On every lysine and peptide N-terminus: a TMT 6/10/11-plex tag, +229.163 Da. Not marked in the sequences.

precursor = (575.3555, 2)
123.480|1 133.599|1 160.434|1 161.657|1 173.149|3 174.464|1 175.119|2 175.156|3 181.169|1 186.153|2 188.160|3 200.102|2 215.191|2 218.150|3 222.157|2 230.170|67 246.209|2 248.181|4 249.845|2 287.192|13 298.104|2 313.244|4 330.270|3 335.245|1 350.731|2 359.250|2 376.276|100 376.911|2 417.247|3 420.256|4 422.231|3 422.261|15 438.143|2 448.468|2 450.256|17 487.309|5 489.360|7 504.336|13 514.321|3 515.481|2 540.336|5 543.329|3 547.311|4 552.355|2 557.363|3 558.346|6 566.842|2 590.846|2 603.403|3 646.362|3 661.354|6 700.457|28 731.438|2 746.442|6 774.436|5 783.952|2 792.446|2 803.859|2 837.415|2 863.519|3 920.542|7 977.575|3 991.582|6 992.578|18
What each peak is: y1 +K at 376.28 | y3 +AG at 504.34 | y4 +V at 603.40 | y5 +P at 700.46 | y5^2 at 350.73 | y6 +Y at 863.52 | b1 +G at 287.19 | b2 +Y at 450.26 | b3 +P at 547.31 | b6 +VAG at 774.44 | y1-NH3 at 359.25 | y3-NH3 at 487.31 | a2 at 422.26 | a6 at 746.44 | precursor-NH3^2 at 566.84 | intact tag at 230.17
Sequences that fit:
1. GYPVAGK [50%]
2. anything else [50%]

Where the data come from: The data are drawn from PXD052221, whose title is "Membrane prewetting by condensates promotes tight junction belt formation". The material is from Canis lupus familiaris. The sample: strain: MDCK-II. Enzyme used for proteolysis: trypsin. Instrument = Orbitrap Fusion Lumos.